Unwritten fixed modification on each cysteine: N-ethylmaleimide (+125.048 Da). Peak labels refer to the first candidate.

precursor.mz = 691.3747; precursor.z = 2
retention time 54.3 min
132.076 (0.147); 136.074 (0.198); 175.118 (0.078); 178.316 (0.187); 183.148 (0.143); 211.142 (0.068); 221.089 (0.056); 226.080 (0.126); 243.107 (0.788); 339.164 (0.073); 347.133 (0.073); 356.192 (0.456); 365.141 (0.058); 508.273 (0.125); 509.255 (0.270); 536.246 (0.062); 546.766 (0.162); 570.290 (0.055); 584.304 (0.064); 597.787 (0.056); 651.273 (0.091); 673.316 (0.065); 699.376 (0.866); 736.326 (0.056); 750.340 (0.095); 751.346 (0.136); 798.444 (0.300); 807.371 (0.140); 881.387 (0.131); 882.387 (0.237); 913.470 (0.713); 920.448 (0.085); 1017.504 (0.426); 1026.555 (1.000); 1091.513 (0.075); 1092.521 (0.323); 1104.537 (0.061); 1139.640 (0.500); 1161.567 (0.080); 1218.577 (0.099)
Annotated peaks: y9 = 1026.56, y6 = 699.38, b2 = 243.11, y8 = 913.47, y10 = 1139.64, b3 = 356.19, y7 = 798.44, b2-NH3 = 226.08, y1 = 175.12, b3-NH3 = 339.16, b5 = 584.30
Assignment: NQIIDVPAEVQR, probability 99%
Elemental formula: C59H100N18O20
Precursor mass error: -0.9 ppm
Intensity explained: 57%
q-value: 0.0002
Measured neutral mass: 1380.735 Da
Order taken from the database: N1-Q2, P7-Q11
Another precursor seems to contribute: SSNPIMVDMETR, 2+, precursor 690.32. Ions: y4 = 536.25, y5 = 651.27, y6 = 750.34, y7 = 881.39, y9 = 1091.51

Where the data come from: Species listed for the study: Yarrowia lipolytica and Rhodotorula toruloides. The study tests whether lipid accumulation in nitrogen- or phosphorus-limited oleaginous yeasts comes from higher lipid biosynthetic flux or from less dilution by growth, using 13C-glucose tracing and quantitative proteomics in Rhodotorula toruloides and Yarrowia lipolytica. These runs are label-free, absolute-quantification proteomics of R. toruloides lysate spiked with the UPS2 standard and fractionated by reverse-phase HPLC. Sample conditions: strain: IFO0880; material: cells; method: label-free data-dependent acquisition, Orbitrap Fusion Lumos. Digestion protease: trypsin. Method used for fragmentation: HCD.